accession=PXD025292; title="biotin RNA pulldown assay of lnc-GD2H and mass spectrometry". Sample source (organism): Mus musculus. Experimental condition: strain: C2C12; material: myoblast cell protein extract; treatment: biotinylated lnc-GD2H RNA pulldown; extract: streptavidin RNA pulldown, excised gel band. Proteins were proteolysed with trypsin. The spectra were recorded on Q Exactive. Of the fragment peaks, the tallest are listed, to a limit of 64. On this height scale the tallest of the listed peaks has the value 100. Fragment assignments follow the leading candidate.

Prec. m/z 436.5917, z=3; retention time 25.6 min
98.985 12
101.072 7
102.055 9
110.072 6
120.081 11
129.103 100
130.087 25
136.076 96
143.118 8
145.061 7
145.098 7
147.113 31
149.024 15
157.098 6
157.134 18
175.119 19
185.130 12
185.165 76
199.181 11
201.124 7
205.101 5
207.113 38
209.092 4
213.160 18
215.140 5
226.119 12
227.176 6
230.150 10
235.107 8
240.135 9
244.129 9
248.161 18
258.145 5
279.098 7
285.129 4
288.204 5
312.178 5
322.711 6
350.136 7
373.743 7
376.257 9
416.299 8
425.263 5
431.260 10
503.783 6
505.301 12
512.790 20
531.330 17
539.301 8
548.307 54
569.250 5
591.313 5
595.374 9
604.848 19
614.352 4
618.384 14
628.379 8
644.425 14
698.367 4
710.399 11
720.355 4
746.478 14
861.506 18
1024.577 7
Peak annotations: 102.055 -> imm. E, 129.103 -> y1-H2O, 130.087 -> y1-NH3, 136.076 -> imm. Y, 147.113 -> y1, 157.134 -> internal LA-CO, 185.130 -> internal LA, 185.165 -> a2, 207.113 -> internal AY-CO, 213.160 -> b2, 230.150 -> y2-H2O, 235.107 -> internal AY, 240.135 -> internal EK-H2O, 244.129 -> internal DK, 248.161 -> y2, 258.145 -> internal EK, 279.098 -> internal YD, 350.136 -> internal AYD, 373.743 -> y6++, 376.257 -> y3, 431.260 -> y7++, 503.783 -> y8-H2O++, 505.301 -> y4, 512.790 -> y8++, 539.301 -> y9-H2O++, 548.307 -> y9++, 604.848 -> y10++, 618.384 -> y5, 746.478 -> y6, 861.506 -> y7, 1024.577 -> y8
Candidate: VLAYDKLEKTK, probability 0.99
Modifications: none | Molecular formula: C60H102N14O18 | Monoisotopic mass: 1306.7497 Da | Intensity explained: 73% | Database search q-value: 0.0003 | From protein: Myosin-10 (Myh10, Q61879) | Location: 1412-1422 | Taxon: Mus musculus | Residues the ladder does not order: none